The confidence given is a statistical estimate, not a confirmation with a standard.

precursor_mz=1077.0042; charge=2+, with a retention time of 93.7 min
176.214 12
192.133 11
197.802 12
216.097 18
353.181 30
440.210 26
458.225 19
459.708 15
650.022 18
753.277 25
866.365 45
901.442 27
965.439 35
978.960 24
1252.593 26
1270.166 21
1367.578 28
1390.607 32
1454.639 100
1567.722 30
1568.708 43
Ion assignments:
y6	753.277
y7 +L	866.365
y8 +V	965.439
y11 +TSV	1252.593
y13 +SD	1454.639
y14 +I	1567.722
b4	458.225
b8	901.442
b3-H2O	353.181
b4-H2O	440.210
int QS	216.097
Call: ELQSQISDTSVVLSM[+15.9949]DNS[+27.9949]R
Confidence: doubtful, 20%
Other contenders: ELQSQISDTSVVLS[+27.9949]M[+15.9949]DNSR, doubtful, 20%
Observed mass: 2151.994 Da

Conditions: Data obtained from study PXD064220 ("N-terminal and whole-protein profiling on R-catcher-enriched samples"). Sample species: Homo sapiens. Recorded for this sample: material: cell line lysate, R-catcher-enriched proteins; treatment: R-catcher pull-down (N-terminal arginylation binder); extract: whole-protein tryptic digest, high-pH RPLC fractionated; fraction: high-pH fraction 01. Protein cleavage by trypsin. Precursors were fragmented using HCD; instrument: Q Exactive.